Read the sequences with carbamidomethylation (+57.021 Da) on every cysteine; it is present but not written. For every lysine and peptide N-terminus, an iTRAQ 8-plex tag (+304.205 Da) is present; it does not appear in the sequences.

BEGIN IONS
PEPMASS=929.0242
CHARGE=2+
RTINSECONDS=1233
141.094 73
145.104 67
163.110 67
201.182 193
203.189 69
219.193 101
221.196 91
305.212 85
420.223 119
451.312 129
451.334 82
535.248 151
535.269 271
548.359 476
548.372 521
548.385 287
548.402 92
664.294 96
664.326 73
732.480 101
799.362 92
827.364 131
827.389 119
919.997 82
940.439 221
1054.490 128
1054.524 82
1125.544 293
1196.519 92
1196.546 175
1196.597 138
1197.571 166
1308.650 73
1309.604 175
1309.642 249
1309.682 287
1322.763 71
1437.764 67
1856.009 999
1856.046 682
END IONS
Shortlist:
1. DDEYLNAAIPK	99%
Modifications: only the fixed ones; Calculated monoisotopic mass: 1856.0141 Da; Matched intensity: 35%; Bonds covered: 10 of 10; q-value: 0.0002
Peak identities: 548.372 y2, 1125.544 b7, 535.269 b2, 1309.642 b9, 940.439 b5, 1196.597 b8, 827.364 b4, 451.312 y1, 1054.490 b6, 732.480 y4, 664.294 b3, 305.212 whole tag, 919.997 precursor-H2O++, 1322.763 y9, 1437.764 y10

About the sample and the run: organism=Arachis hypogaea. Recorded for this sample: run type: fraction series; material: shell; extract: high-pH reversed-phase peptide fraction; itraq channels: mixed treatment conditions. Digested with trypsin. Instrument: TripleTOF 5600.